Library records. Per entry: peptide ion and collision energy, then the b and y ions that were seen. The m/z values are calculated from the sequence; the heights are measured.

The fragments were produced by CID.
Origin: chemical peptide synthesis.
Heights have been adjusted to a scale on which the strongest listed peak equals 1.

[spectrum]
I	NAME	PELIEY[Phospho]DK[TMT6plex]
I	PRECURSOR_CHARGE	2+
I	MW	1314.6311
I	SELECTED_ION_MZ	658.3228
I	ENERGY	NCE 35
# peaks
227.103/0.390 b2
340.187/0.850 b3
376.276/0.470 y1
432.191/0.140 y4(2+)
453.271/0.330 b4
488.733/0.090 y5(2+)
491.303/0.370 y2
545.275/0.240 y6(2+)
582.313/0.260 b5
609.796/0.480 y7(2+)
734.332/0.710 y3
825.343/0.200 b6
863.375/0.700 y4
940.370/0.270 b7
976.459/1.000 y5
1089.543/0.280 y6
1218.586/0.010 y7

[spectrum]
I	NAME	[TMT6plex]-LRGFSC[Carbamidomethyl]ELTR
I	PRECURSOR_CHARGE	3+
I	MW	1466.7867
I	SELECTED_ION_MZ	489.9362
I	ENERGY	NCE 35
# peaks
175.119/0.150 y1
250.181/0.070 b2(2+)
276.167/0.070 y2
278.692/0.030 b3(2+)
339.666/0.020 y5(2+)
343.254/0.050 b1
383.182/0.020 y6(2+)
389.251/0.280 y3
395.742/0.050 b5(2+)
475.758/0.570 b6(2+)
518.293/0.230 y4
540.279/1.000 b7(2+)
563.277/0.010 y9(2+)
596.821/0.510 b8(2+)
647.345/0.430 b9(2+)
678.324/0.170 y5
765.356/0.120 y6
912.424/0.020 y7
969.446/0.050 y8
1079.551/0.030 b7

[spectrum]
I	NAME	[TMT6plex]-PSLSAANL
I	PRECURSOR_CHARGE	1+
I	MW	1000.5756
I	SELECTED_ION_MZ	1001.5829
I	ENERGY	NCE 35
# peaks
414.255/0.130 b2
527.339/0.210 b3
614.371/0.350 b4
685.408/0.510 b5
756.445/0.750 b6
870.488/1.000 b7

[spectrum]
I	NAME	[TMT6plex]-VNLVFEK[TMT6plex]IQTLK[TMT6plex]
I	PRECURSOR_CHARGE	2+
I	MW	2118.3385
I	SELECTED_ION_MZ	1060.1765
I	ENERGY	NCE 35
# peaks
329.239/0.110 b1
376.276/0.430 y1
443.282/0.380 b2
489.360/0.230 y2
556.366/0.510 b3
590.407/0.320 y3
594.908/0.180 y6(2+)
644.905/0.100 b7(2+)
655.434/0.620 b4
659.429/0.060 y7(2+)
701.447/0.260 b8(2+)
718.466/0.340 y4
732.963/0.170 y8(2+)
765.476/0.230 b9(2+)
782.497/0.110 y9(2+)
802.502/0.260 b5
816.000/0.260 b10(2+)
831.550/0.400 y5
839.039/0.110 y10(2+)
872.542/0.280 b11(2+)
896.061/0.480 y11(2+)
931.545/0.410 b6
1188.808/0.530 y6
1288.803/0.480 b7
1317.851/0.420 y7
1401.887/0.490 b8
1464.919/1.000 y8
1529.946/0.430 b9
1563.987/0.360 y9
1630.993/0.190 b10
1677.072/0.110 y10
1744.077/0.310 b11
1791.114/0.290 y11

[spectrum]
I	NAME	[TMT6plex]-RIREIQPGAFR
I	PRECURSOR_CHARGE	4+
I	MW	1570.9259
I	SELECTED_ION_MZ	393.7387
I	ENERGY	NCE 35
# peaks
175.119/0.070 y1
193.639/0.020 b1(2+)
197.116/0.010 y3(2+)
219.157/0.020 b3(3+)
262.171/0.180 b4(3+)
274.153/0.310 y5(2+)
299.866/0.080 b5(3+)
322.187/0.110 y2
328.232/0.120 b3(2+)
342.552/1.000 b6(3+)
358.533/0.030 y9(3+)
374.903/0.160 b7(3+)
386.271/0.010 b1
417.589/0.090 b9(3+)
449.295/0.140 b5(2+)
450.246/0.330 y4
466.612/0.020 b10(3+)
499.355/0.100 b2
513.325/0.500 b6(2+)
547.299/0.450 y5
590.362/0.050 b8(2+)
593.838/0.020 y10(2+)
625.880/0.090 b9(2+)

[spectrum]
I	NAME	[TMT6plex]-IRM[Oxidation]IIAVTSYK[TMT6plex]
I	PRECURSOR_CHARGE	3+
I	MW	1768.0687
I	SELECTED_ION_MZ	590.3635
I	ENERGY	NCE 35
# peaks
376.276/0.800 y1
436.783/0.200 b5(2+)
472.302/0.600 b6(2+)
521.836/0.600 b7(2+)
539.339/0.800 y2
562.350/0.800 y8(2+)
572.360/1.000 b8(2+)
615.876/0.200 b9(2+)
626.371/1.000 y3
727.419/1.000 y4

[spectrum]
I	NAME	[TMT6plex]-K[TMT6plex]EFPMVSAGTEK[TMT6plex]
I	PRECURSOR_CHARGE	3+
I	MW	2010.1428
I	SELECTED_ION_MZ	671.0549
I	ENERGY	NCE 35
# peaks
358.739/0.051 b2(2+)
376.276/0.410 y1
460.766/0.051 y7(2+)
505.318/0.333 y2
546.320/0.026 b5(2+)
574.813/0.051 y9(2+)
587.428/0.103 b1
595.854/0.128 b6(2+)
606.366/1.000 y3
639.370/0.282 b7(2+)
648.347/0.154 y10(2+)
663.387/0.282 y4
703.399/0.692 b9(2+)
712.868/0.026 y11(2+)
716.471/0.026 b2
734.425/0.026 y5
753.923/0.846 b10(2+)
818.444/0.128 b11(2+)
863.539/0.026 b3
920.525/0.077 y7

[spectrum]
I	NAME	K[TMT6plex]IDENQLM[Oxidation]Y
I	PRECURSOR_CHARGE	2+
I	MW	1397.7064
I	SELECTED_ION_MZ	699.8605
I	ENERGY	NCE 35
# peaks
329.117/0.200 y2
442.201/0.080 y3
471.349/0.080 b2
479.264/0.020 b6(2+)
535.806/0.070 b7(2+)
570.259/0.040 y4
586.376/0.060 b3
609.323/1.000 b8(2+)
684.302/0.070 y5
715.419/0.060 b4
813.345/0.010 y6
829.462/0.060 b5
928.372/0.030 y7
957.520/0.150 b6
1070.604/0.380 b7